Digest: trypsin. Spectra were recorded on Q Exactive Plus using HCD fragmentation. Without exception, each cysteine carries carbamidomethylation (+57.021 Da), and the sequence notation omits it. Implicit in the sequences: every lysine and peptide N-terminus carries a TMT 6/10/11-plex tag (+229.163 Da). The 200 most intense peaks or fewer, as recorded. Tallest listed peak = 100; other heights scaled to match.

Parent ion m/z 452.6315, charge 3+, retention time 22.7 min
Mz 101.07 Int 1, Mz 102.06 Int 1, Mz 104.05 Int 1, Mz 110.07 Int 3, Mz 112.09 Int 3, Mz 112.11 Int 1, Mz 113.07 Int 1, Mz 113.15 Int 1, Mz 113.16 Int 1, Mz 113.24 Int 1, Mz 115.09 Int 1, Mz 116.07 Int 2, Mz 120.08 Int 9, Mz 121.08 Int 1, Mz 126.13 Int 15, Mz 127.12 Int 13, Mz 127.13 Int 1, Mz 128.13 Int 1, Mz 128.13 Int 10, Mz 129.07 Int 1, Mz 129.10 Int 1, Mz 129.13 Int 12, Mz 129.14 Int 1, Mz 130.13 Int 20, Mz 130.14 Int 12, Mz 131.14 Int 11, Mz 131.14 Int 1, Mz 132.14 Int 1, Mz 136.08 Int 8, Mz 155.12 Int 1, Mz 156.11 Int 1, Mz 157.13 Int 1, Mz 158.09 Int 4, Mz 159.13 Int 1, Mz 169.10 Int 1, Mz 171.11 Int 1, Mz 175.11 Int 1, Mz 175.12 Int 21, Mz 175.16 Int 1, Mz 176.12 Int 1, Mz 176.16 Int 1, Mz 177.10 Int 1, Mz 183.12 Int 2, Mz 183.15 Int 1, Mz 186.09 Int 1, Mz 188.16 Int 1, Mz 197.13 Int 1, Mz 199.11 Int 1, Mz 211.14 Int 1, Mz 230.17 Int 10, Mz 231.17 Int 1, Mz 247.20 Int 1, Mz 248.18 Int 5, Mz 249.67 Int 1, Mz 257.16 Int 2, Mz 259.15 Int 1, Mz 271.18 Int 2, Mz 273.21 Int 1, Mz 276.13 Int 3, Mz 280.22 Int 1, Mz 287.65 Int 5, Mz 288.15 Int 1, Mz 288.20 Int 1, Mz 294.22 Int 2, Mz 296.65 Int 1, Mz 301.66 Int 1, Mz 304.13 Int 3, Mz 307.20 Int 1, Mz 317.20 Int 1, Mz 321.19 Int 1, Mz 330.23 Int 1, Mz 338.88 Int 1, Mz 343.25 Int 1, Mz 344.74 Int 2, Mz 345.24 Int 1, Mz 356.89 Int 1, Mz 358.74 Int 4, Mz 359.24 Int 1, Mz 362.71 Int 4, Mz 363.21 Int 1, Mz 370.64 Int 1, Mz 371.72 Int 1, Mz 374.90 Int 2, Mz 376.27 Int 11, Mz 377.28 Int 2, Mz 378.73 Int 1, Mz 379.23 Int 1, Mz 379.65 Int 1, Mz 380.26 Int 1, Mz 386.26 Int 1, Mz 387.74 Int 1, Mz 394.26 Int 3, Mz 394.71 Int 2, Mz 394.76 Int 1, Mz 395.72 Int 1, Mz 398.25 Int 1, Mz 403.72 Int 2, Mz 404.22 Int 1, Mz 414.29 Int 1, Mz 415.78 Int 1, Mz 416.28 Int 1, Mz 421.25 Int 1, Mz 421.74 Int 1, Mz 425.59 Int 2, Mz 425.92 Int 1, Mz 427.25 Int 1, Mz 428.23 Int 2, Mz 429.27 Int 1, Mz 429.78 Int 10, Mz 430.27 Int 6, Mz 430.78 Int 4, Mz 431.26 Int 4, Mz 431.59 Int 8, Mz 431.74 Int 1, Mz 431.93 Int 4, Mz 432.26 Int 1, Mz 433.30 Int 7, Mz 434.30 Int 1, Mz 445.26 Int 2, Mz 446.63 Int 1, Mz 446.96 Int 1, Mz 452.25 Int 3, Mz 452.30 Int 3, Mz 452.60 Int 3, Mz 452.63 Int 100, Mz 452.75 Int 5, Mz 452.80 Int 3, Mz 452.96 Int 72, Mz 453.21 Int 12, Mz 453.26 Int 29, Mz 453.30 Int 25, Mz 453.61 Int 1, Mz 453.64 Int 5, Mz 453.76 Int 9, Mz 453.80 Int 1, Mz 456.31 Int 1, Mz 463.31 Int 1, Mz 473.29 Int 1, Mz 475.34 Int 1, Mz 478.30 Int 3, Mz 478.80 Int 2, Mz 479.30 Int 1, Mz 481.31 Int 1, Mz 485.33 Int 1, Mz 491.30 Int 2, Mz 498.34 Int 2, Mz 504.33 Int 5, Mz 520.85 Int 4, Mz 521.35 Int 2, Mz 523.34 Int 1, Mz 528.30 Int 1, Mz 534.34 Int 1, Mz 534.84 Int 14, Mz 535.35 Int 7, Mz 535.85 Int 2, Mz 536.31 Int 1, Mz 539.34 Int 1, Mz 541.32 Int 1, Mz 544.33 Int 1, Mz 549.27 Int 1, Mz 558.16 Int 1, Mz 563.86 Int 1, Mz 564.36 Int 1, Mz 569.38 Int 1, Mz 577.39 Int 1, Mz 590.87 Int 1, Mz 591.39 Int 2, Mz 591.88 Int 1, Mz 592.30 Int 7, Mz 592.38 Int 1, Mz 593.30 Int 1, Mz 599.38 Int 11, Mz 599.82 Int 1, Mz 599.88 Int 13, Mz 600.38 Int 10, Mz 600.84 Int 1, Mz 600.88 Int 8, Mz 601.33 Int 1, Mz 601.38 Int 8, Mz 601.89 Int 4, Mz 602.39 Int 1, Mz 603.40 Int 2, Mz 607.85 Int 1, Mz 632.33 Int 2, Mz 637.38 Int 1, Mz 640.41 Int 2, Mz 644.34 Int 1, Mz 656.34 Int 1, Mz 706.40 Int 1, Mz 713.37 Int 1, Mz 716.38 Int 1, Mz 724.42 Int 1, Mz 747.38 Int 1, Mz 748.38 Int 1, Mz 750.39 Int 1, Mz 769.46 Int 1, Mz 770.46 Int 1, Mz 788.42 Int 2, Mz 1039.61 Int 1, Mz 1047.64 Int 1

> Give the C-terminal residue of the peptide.
R = arginine.

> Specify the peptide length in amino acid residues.
8 residues.

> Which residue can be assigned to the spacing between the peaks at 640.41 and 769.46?
A residue mass of 129.04, that of glutamate (E), matches the observed gap of 129.05.

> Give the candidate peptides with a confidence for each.
  KEAAPLIR [very strong]

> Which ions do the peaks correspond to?
102.06 [imm. E] | 112.09 [imm. R-17] | 126.13 [reporter ion] | 127.12 [reporter ion] | 127.13 [reporter ion] | 128.13 [reporter ion] | 128.13 [reporter ion] | 129.13 [reporter ion] | 129.14 [reporter ion] | 130.13 [reporter ion] | 130.14 [reporter ion] | 131.14 [reporter ion] | 131.14 [reporter ion] | 132.14 [reporter ion isotope] | 158.09 [y1-17] | 175.12 [y1] | 176.12 [y1 isotope] | 230.17 [cleaved tag] | 231.17 [cleaved tag isotope] | 249.67 [y4^2+] | 271.18 [y2-17] | 288.20 [y2] | 294.22 [b1^2+] | 358.74 [b2^2+] | 359.24 [b2^2+ isotope] | 394.26 [b3^2+] | 394.76 [b3^2+ isotope] | 429.78 [b4^2+] | 430.27 [b4^2+ isotope] | 430.78 [b4^2+ 2nd isotope] | 446.63 [prec-18^3+] | 446.96 [prec-18^3+ isotope] | 452.63 [prec^3+] | 452.96 [prec^3+ isotope] | 453.30 [prec^3+ 2nd isotope] | 453.64 [prec^3+ 3rd isotope] | 478.30 [b5^2+] | 478.80 [b5^2+ isotope] | 479.30 [b5^2+ 2nd isotope] | 481.31 [y4-17] | 498.34 [y4] | 534.84 [b6^2+] | 535.35 [b6^2+ isotope] | 535.85 [b6^2+ 2nd isotope] | 569.38 [y5] | 591.39 [b7^2+] | 591.88 [b7^2+ isotope] | 640.41 [y6] | 769.46 [y7]

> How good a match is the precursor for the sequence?
The deviation from the calculated m/z of 452.6307 is +1.8 ppm.